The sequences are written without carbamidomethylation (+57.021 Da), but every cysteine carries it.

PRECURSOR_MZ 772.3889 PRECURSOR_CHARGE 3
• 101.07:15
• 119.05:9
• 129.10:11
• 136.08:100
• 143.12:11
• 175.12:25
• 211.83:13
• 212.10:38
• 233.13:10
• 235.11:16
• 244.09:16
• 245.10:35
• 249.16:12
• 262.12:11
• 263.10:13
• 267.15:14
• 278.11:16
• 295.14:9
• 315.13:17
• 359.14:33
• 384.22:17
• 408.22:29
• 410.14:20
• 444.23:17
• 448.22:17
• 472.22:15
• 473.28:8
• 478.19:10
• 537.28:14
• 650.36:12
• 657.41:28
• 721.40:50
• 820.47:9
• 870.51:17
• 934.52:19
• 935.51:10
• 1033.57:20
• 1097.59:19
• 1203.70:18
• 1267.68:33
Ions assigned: Imm-Q (101.07), Imm-Y (136.08), y1 (175.12), b3 (212.10), int YA (235.11), int DQ (244.09), int PM(+15.99) (245.10), int YN (278.11), b4-CH4SO (295.14), int ADQ (315.13), b4 (359.14), b5-CH4SO (408.22), a5 (444.23), int GLYN (448.22), b5 (472.22), y4-CH4SO (473.28), int YADQ (478.19), y4 (537.28), y5 (650.36), y6-CH4SO (657.41), y6 (721.40), y7 (820.47), y8-CH4SO (870.51), y8 (934.52), y9 (1097.59), y11 (1267.68)
Proposed peptide: GGPM(+15.99)LYADQVGLYNVALSM(+15.99)KR
Match confidence: very high, 99%
Modifications: oxidation on M4 and oxidation on M19
Share of listed intensity explained: 77%
Measured neutral mass: 2314.145 Da
Order taken from the database: G1-P3, Y6-V10, G11-L12, S18-K20

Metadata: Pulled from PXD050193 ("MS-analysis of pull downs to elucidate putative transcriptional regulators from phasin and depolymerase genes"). Source species: Cupriavidus necator H16. Sample details: strain: Re2058/pCB113 (derived from H16); material: promoter pull-down eluate from crude protein extract; medium: mineral salts medium with canola oil and urea; treatment: promoter DNA pull-down. Proteolysis was carried out with trypsin. Spectrometer: Q Exactive HF. Multiply charged fragments may be listed at their singly charged m/z, since the data were charge-deconvoluted.